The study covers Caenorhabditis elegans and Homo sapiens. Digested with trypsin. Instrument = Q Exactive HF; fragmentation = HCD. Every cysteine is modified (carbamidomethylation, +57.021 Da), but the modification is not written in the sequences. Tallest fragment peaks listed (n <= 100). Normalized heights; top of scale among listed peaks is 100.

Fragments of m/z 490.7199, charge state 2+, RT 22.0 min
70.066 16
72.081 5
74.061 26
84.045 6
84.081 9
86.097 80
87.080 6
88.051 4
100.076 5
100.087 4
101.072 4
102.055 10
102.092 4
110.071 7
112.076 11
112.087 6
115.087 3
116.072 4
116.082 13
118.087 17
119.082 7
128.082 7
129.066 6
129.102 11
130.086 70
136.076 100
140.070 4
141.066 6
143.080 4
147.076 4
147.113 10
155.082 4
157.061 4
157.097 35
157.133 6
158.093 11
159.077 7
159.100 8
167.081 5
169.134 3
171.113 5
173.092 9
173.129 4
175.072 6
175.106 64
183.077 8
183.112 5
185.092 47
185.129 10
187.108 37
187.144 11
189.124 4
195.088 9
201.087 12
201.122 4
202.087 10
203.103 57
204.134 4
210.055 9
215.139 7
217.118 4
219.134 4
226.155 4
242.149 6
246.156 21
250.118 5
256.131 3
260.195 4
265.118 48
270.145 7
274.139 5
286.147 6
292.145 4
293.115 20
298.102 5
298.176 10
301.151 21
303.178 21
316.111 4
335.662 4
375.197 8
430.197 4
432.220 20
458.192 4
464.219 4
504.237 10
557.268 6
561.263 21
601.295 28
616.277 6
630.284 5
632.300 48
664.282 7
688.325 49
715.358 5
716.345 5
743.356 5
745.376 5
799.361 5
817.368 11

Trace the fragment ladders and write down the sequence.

The 2+ precursor ion, m/z 490.7199, has neutral mass 979.425 Da.

In the y series, reading runs from the C-terminus and begins at water plus a proton (19.018):
y2 246.156: +227.138 = a gap that fits A + R, or L/I + N, or Q + V (order open)
y3 375.197: +129.041 = E
y4 504.237: +129.040 = E
y5 601.295: +97.058 = P
y6 688.325: +87.030 = S
y7 817.368: +129.043 = E
Spacing between the final y ion and MH+: 163.06 = Y

Together the steps give YESPEE[227.138], with each open stretch written as its mass.

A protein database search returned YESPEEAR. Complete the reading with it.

AR accounts for the 227.138 gap (calc. 227.138).
Its calculated mass is 979.425 Da, and the precursor gives 979.425.

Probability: 99%
Matched peaks: 246.156 = y2 | 375.197 = y3 | 504.237 = y4 | 601.295 = y5 | 301.151 = y5 2+ | 688.325 = y6 | 817.368 = y7 | 293.115 = b2 | 158.093 = y1-NH3 | 292.145 = y5-H2O 2+ | 335.662 = y6-H2O 2+ | 799.361 = y7-H2O | 265.118 = a2 | 70.066 = Imm-P | 84.045 = Imm-E-H2O | 102.055 = Imm-E | 112.087 = Imm-R-NH3 | 136.076 = Imm-Y